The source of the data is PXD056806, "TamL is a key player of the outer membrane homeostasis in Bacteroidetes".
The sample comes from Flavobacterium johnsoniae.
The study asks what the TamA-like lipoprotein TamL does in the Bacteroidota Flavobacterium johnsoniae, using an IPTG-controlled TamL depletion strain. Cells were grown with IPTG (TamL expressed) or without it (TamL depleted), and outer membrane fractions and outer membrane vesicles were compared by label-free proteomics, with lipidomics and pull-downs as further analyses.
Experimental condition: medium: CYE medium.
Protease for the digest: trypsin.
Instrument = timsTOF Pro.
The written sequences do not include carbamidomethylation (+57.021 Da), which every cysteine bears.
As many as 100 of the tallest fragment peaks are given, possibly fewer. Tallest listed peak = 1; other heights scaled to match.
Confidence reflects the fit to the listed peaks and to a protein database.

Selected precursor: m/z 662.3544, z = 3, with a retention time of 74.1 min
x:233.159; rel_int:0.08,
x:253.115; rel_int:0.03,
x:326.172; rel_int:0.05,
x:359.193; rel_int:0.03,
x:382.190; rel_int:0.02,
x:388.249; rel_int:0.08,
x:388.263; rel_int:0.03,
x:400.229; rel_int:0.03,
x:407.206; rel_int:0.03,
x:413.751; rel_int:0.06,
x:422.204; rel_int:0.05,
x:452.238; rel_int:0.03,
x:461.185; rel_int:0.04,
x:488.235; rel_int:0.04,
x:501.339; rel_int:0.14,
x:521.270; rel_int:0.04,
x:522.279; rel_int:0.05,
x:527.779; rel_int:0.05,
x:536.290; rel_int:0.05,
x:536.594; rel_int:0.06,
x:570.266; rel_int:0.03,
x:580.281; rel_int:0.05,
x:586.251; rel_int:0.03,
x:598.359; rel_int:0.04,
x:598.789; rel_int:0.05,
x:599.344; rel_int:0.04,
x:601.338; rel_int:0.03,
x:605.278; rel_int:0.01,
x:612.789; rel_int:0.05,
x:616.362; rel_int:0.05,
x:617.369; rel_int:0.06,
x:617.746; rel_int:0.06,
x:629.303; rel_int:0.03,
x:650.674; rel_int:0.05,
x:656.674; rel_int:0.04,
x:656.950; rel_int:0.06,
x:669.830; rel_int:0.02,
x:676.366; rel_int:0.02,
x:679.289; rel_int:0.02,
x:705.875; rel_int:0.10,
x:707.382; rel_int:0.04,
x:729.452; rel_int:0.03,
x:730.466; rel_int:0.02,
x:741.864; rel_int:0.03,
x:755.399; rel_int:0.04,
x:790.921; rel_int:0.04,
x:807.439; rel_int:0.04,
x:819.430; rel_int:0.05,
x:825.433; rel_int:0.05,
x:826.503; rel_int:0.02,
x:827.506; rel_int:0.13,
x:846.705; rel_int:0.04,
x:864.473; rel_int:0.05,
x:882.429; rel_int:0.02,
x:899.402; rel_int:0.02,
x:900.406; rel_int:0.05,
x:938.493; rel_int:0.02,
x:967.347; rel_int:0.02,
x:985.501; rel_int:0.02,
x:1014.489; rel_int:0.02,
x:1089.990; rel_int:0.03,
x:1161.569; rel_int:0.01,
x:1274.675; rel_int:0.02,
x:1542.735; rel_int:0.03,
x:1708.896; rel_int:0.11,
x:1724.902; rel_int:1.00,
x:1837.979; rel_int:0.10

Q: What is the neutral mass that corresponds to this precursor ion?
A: The value is 1984.041 Da, the product of (m/z − 1.00728) and 3.

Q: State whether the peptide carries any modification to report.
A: None to report.

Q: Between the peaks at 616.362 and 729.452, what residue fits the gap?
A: The match is leucine or isoleucine (L/I): gap 113.090, residue mass 113.084.

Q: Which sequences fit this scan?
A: FISGAVHFEGNPIDILQK, probability 99%

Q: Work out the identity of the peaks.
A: 326.172 is internal PID, 388.249 is y3, 413.751 is y7++, 501.339 is y4, 580.281 is b11++, 598.359 is y5-H2O, 599.344 is y5-NH3, 616.362 is y5, 656.674 is precursor-NH3+++, 705.875 is y12++, 729.452 is y6, 755.399 is y13++, 790.921 is y14++, 819.430 is y15++, 826.503 is y7, 1724.902 is y16, 1837.979 is y17

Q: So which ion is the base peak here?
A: m/z 1724.902 is labelled y16, which refers to the last 16 residues (SGAVHFEGNPIDILQK), charge 1+.

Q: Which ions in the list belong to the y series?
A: y3, y4, y5, y6, y7, y12, y13, y14, y15, y16 and y17.

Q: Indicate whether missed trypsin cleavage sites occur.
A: None.